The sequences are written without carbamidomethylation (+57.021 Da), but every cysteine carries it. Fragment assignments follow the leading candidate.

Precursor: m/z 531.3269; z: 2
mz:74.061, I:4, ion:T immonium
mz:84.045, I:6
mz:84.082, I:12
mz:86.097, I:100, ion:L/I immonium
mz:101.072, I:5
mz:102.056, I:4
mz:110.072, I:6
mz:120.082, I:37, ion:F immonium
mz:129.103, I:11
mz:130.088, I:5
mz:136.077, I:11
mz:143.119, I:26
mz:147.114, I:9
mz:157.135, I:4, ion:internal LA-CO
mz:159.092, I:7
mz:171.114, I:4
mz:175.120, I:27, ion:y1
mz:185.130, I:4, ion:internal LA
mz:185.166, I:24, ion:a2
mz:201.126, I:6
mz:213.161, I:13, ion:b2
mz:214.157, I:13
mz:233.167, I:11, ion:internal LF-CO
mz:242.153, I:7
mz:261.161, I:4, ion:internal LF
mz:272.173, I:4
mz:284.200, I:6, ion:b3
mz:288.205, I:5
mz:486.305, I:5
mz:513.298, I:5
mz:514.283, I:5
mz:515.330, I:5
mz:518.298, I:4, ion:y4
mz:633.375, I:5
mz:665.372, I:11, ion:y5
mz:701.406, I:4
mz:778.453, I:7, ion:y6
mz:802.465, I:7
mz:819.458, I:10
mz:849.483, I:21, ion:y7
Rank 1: VLALFQ(deam)LTR
Match confidence: probable
Modifications: deamidation on Q6; Molecular formula: C50H84N12O13; Error: +10.5 ppm; Backbone bonds with an ion: 5 of 8; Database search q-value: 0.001; From protein: Hexokinase HKDC1 (HKDC1, Q2TB90); Precursor neutral mass: 1060.639 Da; Order not shown by the fragments: V1-L2, Q6-T8

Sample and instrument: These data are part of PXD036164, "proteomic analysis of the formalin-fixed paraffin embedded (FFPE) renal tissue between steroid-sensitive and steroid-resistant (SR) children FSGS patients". Taxonomy: Homo sapiens. Experimental condition: material: kidney biopsy, formalin-fixed paraffin-embedded; clinical group: focal segmental glomerulosclerosis (children). Proteolysis: trypsin. MS2 spectra: HCD, acquired on Q Exactive HF.